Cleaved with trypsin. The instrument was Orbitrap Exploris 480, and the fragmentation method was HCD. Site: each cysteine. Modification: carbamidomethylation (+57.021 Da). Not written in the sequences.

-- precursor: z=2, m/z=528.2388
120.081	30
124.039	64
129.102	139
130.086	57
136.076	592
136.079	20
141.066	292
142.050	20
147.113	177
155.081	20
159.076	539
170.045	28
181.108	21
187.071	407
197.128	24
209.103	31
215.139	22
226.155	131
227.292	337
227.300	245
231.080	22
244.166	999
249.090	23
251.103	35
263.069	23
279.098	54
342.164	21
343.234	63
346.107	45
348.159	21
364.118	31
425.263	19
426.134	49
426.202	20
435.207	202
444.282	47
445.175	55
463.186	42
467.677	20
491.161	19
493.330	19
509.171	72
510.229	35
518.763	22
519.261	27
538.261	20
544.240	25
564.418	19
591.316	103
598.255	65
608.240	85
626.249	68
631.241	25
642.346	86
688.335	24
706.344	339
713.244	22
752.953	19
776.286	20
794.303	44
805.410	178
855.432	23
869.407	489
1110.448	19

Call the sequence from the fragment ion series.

The precursor is at m/z 528.2388, its charge is 2+, and its neutral mass is 1054.463 Da.

From the C-terminus, the y series, with water plus one proton (19.018) as its origin:
y1 147.113: +128.095 = K
y2 244.166: +97.053 = P
y3 343.234: +99.068 = V
y4 444.282: +101.048 = T
y5 591.316: +147.034 = M(+15.99)
y6 706.344: +115.028 = D
y7 869.407: +163.063 = Y
The last y ion falls 186.06 short of MH+, which corresponds to possibly W, or A + D, or E + G

Stepping through the b ions from the N-terminus, beginning from a proton (1.007):
b ion 187.071: +186.064 = possibly W, or A + D, or E + G
b ion 713.244: +526.173 = residues not identified by this step
From the last b ion to the whole peptide (MH+, less water): 324.22 = residues not identified by this step

These steps get as far as [gap 186.064]YDM(ox)TVPK, leaving the gaps open.

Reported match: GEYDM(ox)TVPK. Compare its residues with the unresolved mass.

The gap of 186.064 is GE, calculated 186.064.
Calculated mass 1054.464 Da; observed 1054.463 Da.

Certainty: confident, 99%
Peak identities:
* 147.11 = y1+
* 244.17 = y2+
* 343.23 = y3+
* 444.28 = y4+
* 591.32 = y5+
* 706.34 = y6+
* 869.41 = y7+
* 435.21 = y7++
* 187.07 = b2+
* 713.24 = b6+
* 129.10 = y1-H2O+
* 130.09 = y1-NH3+
* 226.16 = y2-H2O+
* 642.35 = y6-CH4SO+
* 688.34 = y6-H2O+
* 805.41 = y7-CH4SO+
* 426.20 = y7-H2O++
* 794.30 = b7-H2O+
* 159.08 = a2+
* 197.13 = internal VP
* 231.08 = internal M(ox)T-H2O
* 249.09 = internal M(ox)T
* 251.10 = internal YD-CO
* 263.07 = internal DM(ox)
* 279.10 = internal YD
* 346.11 = internal DM(ox)T-H2O
* 348.16 = internal M(ox)TV
* 364.12 = internal DM(ox)T
* 426.13 = internal YDM(ox)
* 463.19 = internal DM(ox)TV
* 136.08 = immonium Y